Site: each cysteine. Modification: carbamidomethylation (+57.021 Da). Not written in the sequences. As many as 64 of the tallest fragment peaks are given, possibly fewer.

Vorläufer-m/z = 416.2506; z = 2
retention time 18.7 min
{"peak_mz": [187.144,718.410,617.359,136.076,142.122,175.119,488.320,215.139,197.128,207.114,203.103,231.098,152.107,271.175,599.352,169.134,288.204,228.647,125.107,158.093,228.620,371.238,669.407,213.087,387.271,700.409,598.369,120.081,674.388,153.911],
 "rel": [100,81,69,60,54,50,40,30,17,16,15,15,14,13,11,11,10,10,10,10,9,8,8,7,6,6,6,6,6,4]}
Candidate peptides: {"ITETVLR": "very strong"}
Mods: none
Theoretical neutral mass: 830.4862 Da
Precursor mass error: +0.6 ppm
Share of listed intensity explained: 69%
Order not shown by the fragments: none
Annotated peaks: y1-NH3 = 158.093 | y1 = 175.119 | a2 = 187.144 | b2-H2O = 197.128 | TE-CO internal = 203.103 | TE-H2O internal = 213.087 | b2 = 215.139 | TE internal = 231.098 | y2-NH3 = 271.175 | y2 = 288.204 | y3 = 387.271 | y4 = 488.320 | y5-H2O = 599.352 | y5 = 617.359 | y6-H2O = 700.409 | y6 = 718.410

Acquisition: Digestion protease: trypsin. Setup: Q Exactive HF, HCD.